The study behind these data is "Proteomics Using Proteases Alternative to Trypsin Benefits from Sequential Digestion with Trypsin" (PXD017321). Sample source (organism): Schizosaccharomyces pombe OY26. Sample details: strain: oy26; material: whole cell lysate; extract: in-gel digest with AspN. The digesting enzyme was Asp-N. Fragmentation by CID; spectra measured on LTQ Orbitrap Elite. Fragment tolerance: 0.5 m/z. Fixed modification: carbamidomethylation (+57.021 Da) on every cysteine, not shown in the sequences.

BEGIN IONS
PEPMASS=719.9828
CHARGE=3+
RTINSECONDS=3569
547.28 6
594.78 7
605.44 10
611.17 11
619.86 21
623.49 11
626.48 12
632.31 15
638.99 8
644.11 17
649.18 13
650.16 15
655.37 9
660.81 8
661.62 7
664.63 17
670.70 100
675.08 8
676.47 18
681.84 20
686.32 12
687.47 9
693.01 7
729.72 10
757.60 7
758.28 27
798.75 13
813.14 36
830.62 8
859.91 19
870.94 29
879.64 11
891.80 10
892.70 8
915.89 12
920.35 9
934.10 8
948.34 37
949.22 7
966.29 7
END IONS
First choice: DIFNGRKYEDM[Oxidation]SPSTHNM
Assignment confidence: probable
Not ruled out: none
Elemental formula: C90H136N26O32S2
Monoisotopic mass: 2156.9255 Da
Precursor mass error: +0.5 ppm
Cleavages seen: 7 of 17
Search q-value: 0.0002
Neutral mass: 2156.927 Da
Order not shown by the fragments: D1-F3, N4-G5, R6-D10, M11-S12, P13-T15
Ion assignments: y6 = 686.32, y8 = 920.35, y15²⁺ = 891.80, b5 = 547.28, b10²⁺ = 619.86, b15²⁺ = 879.64, b16²⁺ = 948.34, b17³⁺ = 670.70